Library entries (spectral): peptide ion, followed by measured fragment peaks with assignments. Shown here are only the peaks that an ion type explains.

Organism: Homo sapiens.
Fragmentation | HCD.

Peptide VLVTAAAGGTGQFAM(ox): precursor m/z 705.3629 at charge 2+
```text
* 120.081; 331 (imm(F))
* 166.054; 1000 (y1)
* 173.093; 215 (y2-64)
* 173.129; 473 (int. VT-28)
* 185.166; 360 (a2)
* 186.089; 53 (int. GQ)
* 201.125; 212 (int. VT)
* 213.160; 705 (b2)
* 237.091; 680 (y2)
* 312.230; 130 (b3)
* 343.199; 57 (int. VTAA)
* 384.160; 407 (y3)
* 385.245; 124 (int. LVTA)
* 484.321; 111 (b5)
* 537.345; 139 (b6-18)
* 555.354; 156 (b6)
* 608.379; 62 (b7-18)
* 626.390; 71 (b7)
* 727.316; 67 (y7)
* 784.337; 217 (y8)
* 855.370; 122 (y9)
* 926.416; 68 (y10)
```
Match probability: 0.99

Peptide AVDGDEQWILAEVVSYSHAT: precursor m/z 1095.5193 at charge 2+
```text
* 110.071; 83 (imm(H))
* 136.076; 152 (imm(Y))
* 143.118; 181 (a2)
* 159.091; 84 (imm(W))
* 171.113; 130 (b2)
* 209.103; 88 (int. HA)
* 225.098; 131 (int. SH)
* 240.098; 124 (int. EQ-18)
* 258.108; 169 (int. EQ)
* 286.139; 76 (b3)
* 288.083; 178 (int. DGD)
* 296.134; 73 (int. SHA)
* 328.161; 260 (y3)
* 373.135; 74 (int. DEQ)
* 415.193; 282 (y4)
* 417.124; 117 (int. DGDE)
* 440.176; 74 (b5-18)
* 458.188; 151 (b5)
* 475.191; 87 (int. SYSH)
* 569.220; 77 (b6-18)
* 578.256; 163 (y5)
* 587.233; 118 (b6)
* 647.278; 78 (y6-18)
* 665.288; 646 (y6)
* 715.288; 243 (b7)
* 764.358; 338 (y7)
* 863.426; 330 (y8)
* 883.359; 94 (b8-18)
* 884.342; 97 (b8-17)
* 901.368; 397 (b8)
* 974.462; 73 (y9-18)
* 992.468; 358 (y9)
* 996.446; 72 (b9-18)
* 1014.453; 279 (b9)
* 1045.495; 90 (y10-18)
* 1063.504; 658 (y10)
* 1127.534; 98 (b10)
* 1158.577; 101 (y11-18)
* 1176.589; 1000 (y11)
* 1289.671; 538 (y12)
* 1475.743; 280 (y13)
```
Match probability: 0.99